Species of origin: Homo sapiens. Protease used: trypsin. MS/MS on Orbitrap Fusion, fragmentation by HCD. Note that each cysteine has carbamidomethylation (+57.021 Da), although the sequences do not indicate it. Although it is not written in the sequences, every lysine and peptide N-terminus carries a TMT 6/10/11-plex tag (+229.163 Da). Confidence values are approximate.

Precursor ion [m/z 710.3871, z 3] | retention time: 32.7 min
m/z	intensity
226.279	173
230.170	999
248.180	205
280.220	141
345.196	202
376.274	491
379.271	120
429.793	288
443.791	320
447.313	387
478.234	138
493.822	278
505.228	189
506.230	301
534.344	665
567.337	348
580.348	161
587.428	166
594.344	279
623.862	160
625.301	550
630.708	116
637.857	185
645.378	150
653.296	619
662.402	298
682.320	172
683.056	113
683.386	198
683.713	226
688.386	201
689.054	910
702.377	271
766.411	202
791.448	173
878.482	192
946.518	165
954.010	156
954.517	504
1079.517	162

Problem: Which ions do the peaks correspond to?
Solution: y1 376.274; y2 447.313; y3 534.344; y4 662.402; y5 791.448; y6 878.482; b1 587.428; b3(2+) 379.271; b4(2+) 443.791; y4-NH3 645.378; y7-NH3 1079.517; prec-CH4SO(3+) 689.054; tag ion 230.170

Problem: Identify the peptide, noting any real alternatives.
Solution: {"KLGEM[+15.9949]W[+31.9898]SEQSAK": "probable"}

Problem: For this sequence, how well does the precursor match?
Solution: From the calculated m/z, 710.3887, an error of -2.3 ppm follows.

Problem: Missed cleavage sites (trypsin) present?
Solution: Total missed: 1 (after K1).

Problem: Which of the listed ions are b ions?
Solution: b1, b3 and b4.

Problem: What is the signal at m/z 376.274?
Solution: The identity of the m/z 376.274 peak is y1: the last residue (K), charge 1+.